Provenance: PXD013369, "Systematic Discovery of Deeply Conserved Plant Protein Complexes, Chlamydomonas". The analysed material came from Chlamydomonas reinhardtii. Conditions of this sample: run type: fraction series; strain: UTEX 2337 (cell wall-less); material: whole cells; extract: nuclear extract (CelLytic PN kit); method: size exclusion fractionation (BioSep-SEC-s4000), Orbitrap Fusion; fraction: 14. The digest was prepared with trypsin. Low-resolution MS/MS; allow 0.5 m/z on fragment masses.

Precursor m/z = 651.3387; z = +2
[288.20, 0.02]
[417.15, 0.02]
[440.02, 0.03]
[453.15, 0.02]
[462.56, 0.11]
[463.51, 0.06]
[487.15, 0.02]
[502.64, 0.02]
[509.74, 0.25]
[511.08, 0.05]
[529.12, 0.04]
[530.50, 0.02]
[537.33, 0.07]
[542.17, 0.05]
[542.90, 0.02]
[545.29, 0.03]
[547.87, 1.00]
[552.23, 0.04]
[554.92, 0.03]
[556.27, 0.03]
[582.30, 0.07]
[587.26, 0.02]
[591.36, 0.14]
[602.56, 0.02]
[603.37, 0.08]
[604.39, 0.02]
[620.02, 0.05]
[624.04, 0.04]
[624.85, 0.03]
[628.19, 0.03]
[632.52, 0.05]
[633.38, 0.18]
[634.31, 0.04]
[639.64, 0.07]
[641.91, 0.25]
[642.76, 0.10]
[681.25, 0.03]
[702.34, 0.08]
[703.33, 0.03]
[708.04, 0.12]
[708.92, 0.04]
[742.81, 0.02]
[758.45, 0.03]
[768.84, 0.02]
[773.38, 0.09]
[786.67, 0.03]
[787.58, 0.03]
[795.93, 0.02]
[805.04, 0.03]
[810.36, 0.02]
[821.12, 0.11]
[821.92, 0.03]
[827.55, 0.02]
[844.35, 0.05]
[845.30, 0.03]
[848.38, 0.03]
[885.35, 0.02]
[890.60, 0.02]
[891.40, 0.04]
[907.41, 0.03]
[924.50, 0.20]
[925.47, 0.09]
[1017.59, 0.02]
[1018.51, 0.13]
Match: EVTQAAVDAELR (90%)
PTMs: none; Molecular formula: C54H92N16O21; Calculated mass: 1300.6623 Da; Intensity explained: 14%; Cleavages seen: 6 of 11; Species: Chlamydomonas reinhardtii; Precursor neutral mass: 1300.663 Da
Annotated peaks:
  288.20 y2+
  417.15 y3+
  603.37 y5+
  702.34 y6+
  773.38 y7+
  844.35 y8+
  529.12 b5+
  885.35 b9+
  511.08 b5-H2O+
  582.30 b6-H2O+
  681.25 b7-H2O+
  604.39 y5+ iso1
  703.33 y6+ iso1
  845.30 y8+ iso1